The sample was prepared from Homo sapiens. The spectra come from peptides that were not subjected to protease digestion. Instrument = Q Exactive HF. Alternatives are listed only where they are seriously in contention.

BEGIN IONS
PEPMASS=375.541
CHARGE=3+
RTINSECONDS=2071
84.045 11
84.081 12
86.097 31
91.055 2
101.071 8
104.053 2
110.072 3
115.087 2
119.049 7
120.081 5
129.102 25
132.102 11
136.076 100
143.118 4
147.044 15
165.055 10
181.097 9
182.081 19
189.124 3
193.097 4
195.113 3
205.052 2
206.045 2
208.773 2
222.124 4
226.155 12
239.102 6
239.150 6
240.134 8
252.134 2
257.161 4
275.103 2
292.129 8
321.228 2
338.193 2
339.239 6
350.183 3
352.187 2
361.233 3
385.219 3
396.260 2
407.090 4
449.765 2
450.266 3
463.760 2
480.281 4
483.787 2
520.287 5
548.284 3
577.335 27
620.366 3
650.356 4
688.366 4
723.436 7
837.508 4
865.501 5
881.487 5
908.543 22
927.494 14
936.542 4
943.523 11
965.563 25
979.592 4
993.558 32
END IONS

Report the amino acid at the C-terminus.
Tyrosine, i.e. Y.

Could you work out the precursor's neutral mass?
Mass (neutral) 1123.601 Da, computed as (m/z − 1.00728) × 3.

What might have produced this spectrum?
YQKQPKIGY
Est. probability: 99%
Other possibilities: none in contention

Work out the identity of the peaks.
84.05 → immonium Q-NH3
84.08 → immonium K-NH3
86.10 → immonium L/I
101.07 → immonium Q
136.08 → immonium Y
182.08 → y1
239.10 → y2
275.10 → b2-NH3
292.13 → b2
339.24 → internal PKI
352.19 → y3
385.22 → internal QKQ
396.26 → internal PKIG
463.76 → b8-NH3 2+
480.28 → y4
520.29 → a4
548.28 → b4
577.34 → y5
688.37 → y6-NH3

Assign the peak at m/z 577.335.
Assignment for m/z 577.335: y5, i.e. the last 5 residues (PKIGY), charge 1+.

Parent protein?
Integrator complex subunit 3 (INTS3, Q68E01), residues 681 to 689.